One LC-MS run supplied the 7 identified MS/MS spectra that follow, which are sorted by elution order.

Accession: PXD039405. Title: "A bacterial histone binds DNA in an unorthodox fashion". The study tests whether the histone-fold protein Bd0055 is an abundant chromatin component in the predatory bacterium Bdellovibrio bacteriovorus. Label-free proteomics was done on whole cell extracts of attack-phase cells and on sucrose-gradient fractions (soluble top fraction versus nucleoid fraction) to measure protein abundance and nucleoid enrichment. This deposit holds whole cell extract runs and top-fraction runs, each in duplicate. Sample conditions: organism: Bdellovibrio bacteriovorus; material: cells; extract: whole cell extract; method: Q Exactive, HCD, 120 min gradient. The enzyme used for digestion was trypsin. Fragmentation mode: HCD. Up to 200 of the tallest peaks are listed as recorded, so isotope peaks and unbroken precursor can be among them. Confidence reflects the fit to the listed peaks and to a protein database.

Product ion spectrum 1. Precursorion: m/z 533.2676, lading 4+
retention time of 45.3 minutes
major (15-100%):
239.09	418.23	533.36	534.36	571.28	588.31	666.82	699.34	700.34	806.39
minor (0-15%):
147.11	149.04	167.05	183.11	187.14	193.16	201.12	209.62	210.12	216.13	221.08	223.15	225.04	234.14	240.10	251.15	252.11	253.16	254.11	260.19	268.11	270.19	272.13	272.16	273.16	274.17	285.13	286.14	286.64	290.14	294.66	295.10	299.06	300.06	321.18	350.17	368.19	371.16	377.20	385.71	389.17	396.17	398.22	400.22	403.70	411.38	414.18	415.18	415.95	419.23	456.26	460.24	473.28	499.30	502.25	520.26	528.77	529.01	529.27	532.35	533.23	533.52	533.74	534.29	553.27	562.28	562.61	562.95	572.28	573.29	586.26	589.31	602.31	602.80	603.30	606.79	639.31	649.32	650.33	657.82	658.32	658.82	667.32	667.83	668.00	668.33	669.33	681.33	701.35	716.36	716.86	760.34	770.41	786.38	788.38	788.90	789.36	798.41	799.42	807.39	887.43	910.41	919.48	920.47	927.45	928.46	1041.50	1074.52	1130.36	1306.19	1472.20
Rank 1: IREGDQVEFHLHNHPSSK
Confidence: 99%
Runners-up: none
Residues whose order the peaks leave open: I1-R2, E3-G4
Assigned peaks:
mz,ion
147.11,y1
209.62,y4++
210.12,y4++ isotope
216.13,y2-H2O
223.15,internal HL-CO
234.14,y2
251.15,internal HL
252.11,internal HN
253.16,b2-NH3
270.19,b2
285.13,internal FH
286.14,b5++
286.64,b5++ isotope
321.18,y3
350.17,b6++
389.17,internal HNH
396.17,internal EFH-H2O
398.22,internal FHL
400.22,y4-H2O
403.70,y7++
414.18,internal EFH
415.18,internal EFH isotope
418.23,y4
419.23,y4 isotope
456.26,b4
460.24,y8++
502.25,internal HLHN
520.26,y9-NH3++
528.77,y9++
529.01,prec-NH3++++
529.27,y9++ isotope
553.27,b5-H2O
571.28,b5
572.28,b5 isotope
573.29,b5 2nd isotope
602.31,y10++
657.82,y11-H2O++
658.32,y11-NH3++
658.82,y11-NH3++ isotope
666.82,y11++
667.32,y11++ isotope
667.83,y11++ 2nd isotope
668.33,y11++ 3rd isotope
669.33,y6
681.33,b6-H2O
699.34,b6
700.34,b6 isotope
701.35,b6 2nd isotope
716.36,y12++
716.86,y12++ isotope
770.41,a7
788.38,b13++
789.36,y7-NH3
798.41,b7
806.39,y7
807.39,y7 isotope
919.48,y8
920.47,y8 isotope
927.45,b8
928.46,b8 isotope
1074.52,b9

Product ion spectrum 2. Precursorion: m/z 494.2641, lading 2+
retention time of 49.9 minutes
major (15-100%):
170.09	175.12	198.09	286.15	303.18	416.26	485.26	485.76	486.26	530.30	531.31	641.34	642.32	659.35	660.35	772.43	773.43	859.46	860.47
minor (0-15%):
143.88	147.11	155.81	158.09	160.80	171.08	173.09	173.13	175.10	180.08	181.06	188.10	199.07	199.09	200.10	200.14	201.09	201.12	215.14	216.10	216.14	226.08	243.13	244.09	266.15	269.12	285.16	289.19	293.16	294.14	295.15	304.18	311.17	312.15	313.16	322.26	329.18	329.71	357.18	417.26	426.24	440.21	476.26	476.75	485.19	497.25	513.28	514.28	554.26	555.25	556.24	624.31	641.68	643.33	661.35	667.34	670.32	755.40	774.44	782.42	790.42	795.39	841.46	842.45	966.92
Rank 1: QSLENIQR
Confidence: 99%
Runners-up: none
Residues whose order the peaks leave open: none
Assigned peaks:
mz,ion
158.09,y1-NH3
173.13,internal SL-CO
175.12,y1
188.10,a2
198.09,b2-H2O
199.07,b2-NH3
199.09,b2-H2O isotope
201.12,internal SL
215.14,internal LE-CO
216.10,b2
216.14,internal LE-CO isotope
226.08,internal EN-H2O
243.13,internal LE
244.09,internal EN
285.16,y2-H2O
286.15,y2-NH3
303.18,y2
304.18,y2 isotope
311.17,b3-H2O
312.15,b3-NH3
313.16,b3-NH3 isotope
329.18,b3
357.18,internal LEN
416.26,y3
417.26,y3 isotope
440.21,b4-H2O
485.26,prec-H2O++
485.76,prec-H2O++ isotope
486.26,prec-H2O++ 2nd isotope
513.28,y4-NH3
514.28,y4-NH3 isotope
530.30,y4
531.31,y4 isotope
554.26,b5-H2O
641.34,y5-H2O
642.32,y5-NH3
643.33,y5-NH3 isotope
659.35,y5
660.35,y5 isotope
661.35,y5 2nd isotope
667.34,b6-H2O
755.40,y6-NH3
772.43,y6
773.43,y6 isotope
795.39,b7-H2O
841.46,y7-H2O
859.46,y7
860.47,y7 isotope

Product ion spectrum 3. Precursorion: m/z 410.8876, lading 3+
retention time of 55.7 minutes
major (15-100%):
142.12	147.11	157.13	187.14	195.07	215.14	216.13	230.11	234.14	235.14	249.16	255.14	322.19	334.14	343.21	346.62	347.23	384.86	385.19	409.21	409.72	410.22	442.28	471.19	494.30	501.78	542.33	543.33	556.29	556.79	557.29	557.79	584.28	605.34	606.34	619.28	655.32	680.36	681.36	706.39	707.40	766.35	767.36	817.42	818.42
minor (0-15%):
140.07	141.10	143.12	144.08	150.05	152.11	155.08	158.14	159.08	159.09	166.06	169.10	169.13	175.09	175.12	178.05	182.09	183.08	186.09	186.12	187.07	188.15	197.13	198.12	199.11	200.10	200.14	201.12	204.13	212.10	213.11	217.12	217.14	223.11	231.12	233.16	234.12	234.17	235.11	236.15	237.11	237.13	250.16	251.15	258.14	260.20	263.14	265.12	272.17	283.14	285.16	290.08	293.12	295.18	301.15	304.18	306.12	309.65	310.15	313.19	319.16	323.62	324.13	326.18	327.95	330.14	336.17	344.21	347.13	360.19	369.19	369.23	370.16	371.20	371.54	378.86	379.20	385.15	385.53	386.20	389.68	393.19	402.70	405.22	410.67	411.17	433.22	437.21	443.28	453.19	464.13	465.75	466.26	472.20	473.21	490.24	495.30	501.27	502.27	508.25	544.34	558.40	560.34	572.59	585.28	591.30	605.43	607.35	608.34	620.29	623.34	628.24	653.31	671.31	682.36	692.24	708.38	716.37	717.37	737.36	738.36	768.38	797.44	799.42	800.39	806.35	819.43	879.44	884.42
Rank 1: TQAIHGEFLSK
Confidence: 99%
Runners-up: none
Residues whose order the peaks leave open: T1-Q2
Assigned peaks:
mz,ion
147.11,y1
159.08,internal GE-CO
187.07,internal GE
200.10,internal QA
201.12,internal LS
212.10,b2-H2O
216.13,y2-H2O
217.12,y2-NH3
217.14,y2-H2O isotope
230.11,b2
231.12,b2 isotope
234.14,y2
251.15,internal IH
283.14,b3-H2O
301.15,b3
313.19,internal QAI
322.19,internal AIH
324.13,internal HGE
334.14,internal GEF
347.23,y3
369.19,b7++
409.21,y7++
409.72,y7++ isotope
410.22,y7++ 2nd isotope
437.21,internal IHGE
465.75,y8++
466.26,y8++ isotope
471.19,internal HGEF
472.20,internal HGEF isotope
473.21,internal HGEF 2nd isotope
494.30,y4
495.30,y4 isotope
501.27,y9++
501.78,y9++ isotope
502.27,y9++ 2nd isotope
556.29,y10-H2O++
556.79,y10-NH3++
557.29,y10-NH3++ isotope
557.79,y10-NH3++ 2nd isotope
623.34,y5
680.36,y6
681.36,y6 isotope
682.36,y6 2nd isotope
737.36,b7
799.42,y7-H2O
800.39,y7-NH3
817.42,y7
818.42,y7 isotope
819.43,y7 2nd isotope
884.42,b8

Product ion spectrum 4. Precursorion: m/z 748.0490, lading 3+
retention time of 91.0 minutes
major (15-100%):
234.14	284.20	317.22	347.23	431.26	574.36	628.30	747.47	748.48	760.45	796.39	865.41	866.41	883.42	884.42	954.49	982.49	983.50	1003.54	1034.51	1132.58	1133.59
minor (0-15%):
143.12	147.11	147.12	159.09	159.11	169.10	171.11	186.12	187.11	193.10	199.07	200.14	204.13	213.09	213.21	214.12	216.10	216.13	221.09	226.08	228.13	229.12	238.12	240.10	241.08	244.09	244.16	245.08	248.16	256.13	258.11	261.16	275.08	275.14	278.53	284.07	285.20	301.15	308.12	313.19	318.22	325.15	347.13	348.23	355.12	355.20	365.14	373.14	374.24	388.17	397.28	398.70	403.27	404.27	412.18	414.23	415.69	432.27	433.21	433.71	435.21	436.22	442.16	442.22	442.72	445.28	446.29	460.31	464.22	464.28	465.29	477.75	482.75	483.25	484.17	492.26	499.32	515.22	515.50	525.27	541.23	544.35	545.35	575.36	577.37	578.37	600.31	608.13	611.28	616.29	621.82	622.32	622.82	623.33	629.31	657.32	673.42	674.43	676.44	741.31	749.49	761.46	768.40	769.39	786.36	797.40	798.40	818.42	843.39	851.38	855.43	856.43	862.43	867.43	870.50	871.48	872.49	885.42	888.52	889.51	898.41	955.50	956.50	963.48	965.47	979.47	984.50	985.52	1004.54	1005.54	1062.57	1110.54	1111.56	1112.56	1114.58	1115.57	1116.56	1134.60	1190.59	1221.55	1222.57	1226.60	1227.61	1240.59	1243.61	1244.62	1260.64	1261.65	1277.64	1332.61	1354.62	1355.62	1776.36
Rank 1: NEDRLPASVQEDQSVNILSK
Confidence: 99%
Runners-up: none
Residues whose order the peaks leave open: N1-E2, D3-R4, P6-A7
Assigned peaks:
mz,ion
147.11,y1
159.11,internal SV-CO
169.10,internal PA
186.12,internal VN-CO
187.11,internal SV
200.14,internal VQ-CO
214.12,internal VN
216.10,a2
216.13,y2-H2O
226.08,b2-H2O
228.13,internal VQ
234.14,y2
238.12,internal PAS-H2O
240.10,internal QE-H2O
244.09,b2
256.13,internal PAS
258.11,internal QE
301.15,internal SVN
347.23,y3
348.23,y3 isotope
355.12,internal QED-H2O
355.20,internal PASV
373.14,internal QED
398.70,b7++
414.23,internal SVNI
433.21,b8-H2O++
433.71,b8-H2O++ isotope
442.22,b8++
442.72,b8++ isotope
460.31,y4
482.75,b9-H2O++
483.25,internal PASVQ
515.22,b4
574.36,y5
575.36,y5 isotope
600.31,a5
611.28,b5-NH3
621.82,y11-H2O++
622.32,y11-H2O++ isotope
622.82,y11-H2O++ 2nd isotope
623.33,y11-H2O++ 3rd isotope
628.30,b5
629.31,b5 isotope
673.42,y6
674.43,y6 isotope
760.45,y7
761.46,y7 isotope
768.40,a7
796.39,b7
797.40,b7 isotope
798.40,b7 2nd isotope
855.43,a8
856.43,a8 isotope
865.41,b8-H2O
866.41,b8-H2O isotope
870.50,y8-H2O
871.48,y8-NH3
872.49,y8-NH3 isotope
883.42,b8
884.42,b8 isotope
885.42,b8 2nd isotope
888.52,y8
889.51,y8 isotope
954.49,a9
955.50,a9 isotope
956.50,a9 2nd isotope
965.47,b9-NH3
982.49,b9
983.50,b9 isotope
984.50,b9 2nd isotope
985.52,y9-H2O
1003.54,y9
1004.54,y9 isotope
1005.54,y9 2nd isotope
1110.54,b10
1114.58,y10-H2O
1115.57,y10-H2O isotope
1132.58,y10
1222.57,b11-NH3
1243.61,y11-NH3
1244.62,y11-NH3 isotope
1260.64,y11
1261.65,y11 isotope
1354.62,b12
1355.62,b12 isotope

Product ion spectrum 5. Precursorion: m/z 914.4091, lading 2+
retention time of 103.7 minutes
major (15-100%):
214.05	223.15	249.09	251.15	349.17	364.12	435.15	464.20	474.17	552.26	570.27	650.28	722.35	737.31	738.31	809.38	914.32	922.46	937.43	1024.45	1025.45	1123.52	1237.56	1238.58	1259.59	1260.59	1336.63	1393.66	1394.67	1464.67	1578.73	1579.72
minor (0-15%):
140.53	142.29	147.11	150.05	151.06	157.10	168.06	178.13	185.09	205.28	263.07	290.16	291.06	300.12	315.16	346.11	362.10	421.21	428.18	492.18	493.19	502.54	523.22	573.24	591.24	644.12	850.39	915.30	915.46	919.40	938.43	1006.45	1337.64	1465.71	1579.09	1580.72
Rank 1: TM[Oxidation]DAGVNVSSLSWDSDK
Confidence: 99%
Runners-up: none
Residues whose order the peaks leave open: T1-M2, S15-D16
Assigned peaks:
mz,ion
147.11,y1
157.10,internal GV
185.09,b2-CH4SO
249.09,b2
263.07,internal M[Oxidation]D
300.12,b3-CH4SO
346.11,b3-H2O
349.17,y3
364.12,b3
428.18,b5-CH4SO
435.15,b4
464.20,y4
474.17,b5-H2O
492.18,b5
573.24,b6-H2O
591.24,b6
650.28,y5
737.31,y6
738.31,y6 isotope
850.39,y7
919.40,y8-H2O
937.43,y8
938.43,y8 isotope
1006.45,y9-H2O
1024.45,y9
1025.45,y9 isotope
1123.52,y10
1237.56,y11
1336.63,y12
1337.64,y12 isotope
1393.66,y13
1394.67,y13 isotope
1464.67,y14
1579.72,y15
1580.72,y15 isotope

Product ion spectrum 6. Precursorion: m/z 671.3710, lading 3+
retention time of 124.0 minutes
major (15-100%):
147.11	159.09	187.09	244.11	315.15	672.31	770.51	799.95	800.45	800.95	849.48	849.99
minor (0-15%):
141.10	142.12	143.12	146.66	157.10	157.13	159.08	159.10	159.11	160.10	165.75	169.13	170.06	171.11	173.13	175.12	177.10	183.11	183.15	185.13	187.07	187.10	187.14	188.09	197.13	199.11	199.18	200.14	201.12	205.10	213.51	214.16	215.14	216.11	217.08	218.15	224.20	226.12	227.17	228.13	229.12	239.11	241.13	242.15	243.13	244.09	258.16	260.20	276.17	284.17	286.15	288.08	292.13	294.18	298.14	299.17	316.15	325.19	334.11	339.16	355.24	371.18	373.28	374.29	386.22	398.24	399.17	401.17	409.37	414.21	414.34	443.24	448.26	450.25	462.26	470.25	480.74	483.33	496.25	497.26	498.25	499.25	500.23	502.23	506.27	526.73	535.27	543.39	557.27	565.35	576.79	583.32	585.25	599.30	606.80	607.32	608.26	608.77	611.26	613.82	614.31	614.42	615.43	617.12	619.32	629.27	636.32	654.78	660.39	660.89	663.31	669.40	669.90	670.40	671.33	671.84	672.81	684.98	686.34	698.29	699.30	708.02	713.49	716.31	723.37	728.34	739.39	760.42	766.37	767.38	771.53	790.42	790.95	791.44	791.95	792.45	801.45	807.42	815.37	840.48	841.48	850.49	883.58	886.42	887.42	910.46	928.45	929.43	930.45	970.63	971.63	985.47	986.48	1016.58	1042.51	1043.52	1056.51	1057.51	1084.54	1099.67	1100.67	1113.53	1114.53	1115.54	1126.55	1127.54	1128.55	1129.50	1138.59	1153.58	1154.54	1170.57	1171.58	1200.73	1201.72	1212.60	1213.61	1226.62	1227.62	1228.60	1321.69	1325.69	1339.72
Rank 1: AGWVGGFHTESIGVAGILIK
Confidence: 99%
Runners-up: none
Residues whose order the peaks leave open: A1-W3, G5-F7, G16-I17
Assigned peaks:
mz,ion
143.12,internal IG-CO
147.11,y1
157.10,internal VG
159.09,imm(W)
160.10,imm(W) isotope
171.11,internal IG
173.13,internal SI-CO
177.10,internal GF-CO
183.11,internal SI-H2O
187.14,y3++
199.18,internal IL-CO
201.12,internal SI
205.10,internal GF
216.11,internal GW-CO
217.08,internal ES
227.17,internal IL
228.13,internal GVA
239.11,internal HT
242.15,internal AGI
244.11,internal GW
260.20,y2
315.15,b3
316.15,b3 isotope
355.24,internal AGIL
373.28,y3
374.29,y3 isotope
386.22,a4
414.21,b4
543.39,y5
614.42,y6
615.43,y6 isotope
660.39,y13-H2O++
660.89,y13-H2O++ isotope
669.40,y13++
669.90,y13++ isotope
670.40,y13++ 2nd isotope
713.49,y7
770.51,y8
790.95,y16-H2O++
791.44,y16-NH3++
799.95,y16++
800.45,y16++ isotope
800.95,y16++ 2nd isotope
801.45,y16++ 3rd isotope
840.48,y17-H2O++
849.48,y17++
849.99,y17++ isotope
850.49,y17++ 2nd isotope
970.63,y10
971.63,y10 isotope
1099.67,y11
1100.67,y11 isotope
1129.50,b11
1200.73,y12
1201.72,y12 isotope

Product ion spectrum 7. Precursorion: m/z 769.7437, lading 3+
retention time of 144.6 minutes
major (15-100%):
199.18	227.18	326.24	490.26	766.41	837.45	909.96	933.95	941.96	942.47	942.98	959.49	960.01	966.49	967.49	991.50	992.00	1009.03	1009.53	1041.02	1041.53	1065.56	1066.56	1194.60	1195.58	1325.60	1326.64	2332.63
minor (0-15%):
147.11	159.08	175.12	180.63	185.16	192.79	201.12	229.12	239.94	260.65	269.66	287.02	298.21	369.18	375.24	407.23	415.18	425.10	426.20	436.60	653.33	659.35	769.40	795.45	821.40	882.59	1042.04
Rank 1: ILVVDDEESIREFLEIM[Oxidation]LK
Confidence: 90%
Runners-up: none
Residues whose order the peaks leave open: D5-I16, M17-L18
Assigned peaks:
mz,ion
147.11,y1
199.18,a2
227.18,b2
326.24,b3
407.23,y3
909.96,y15-CH4SO++
941.96,y15++
942.47,y15++ isotope
942.98,y15++ 2nd isotope
959.49,y16-CH4SO++
991.50,y16++
992.00,y16++ isotope
1009.03,y17-CH4SO++
1009.53,y17-CH4SO++ isotope
1041.02,y17++
1041.53,y17++ isotope
Another precursor seems to contribute: ADLDASLMVAQQVEAYLDTVR, 3+, precursor 770.06. Ions: y1 175.12, y3 375.24, b4 415.18, y4 490.26, y6 766.41, y7 837.45, y8 966.49, y9 1065.56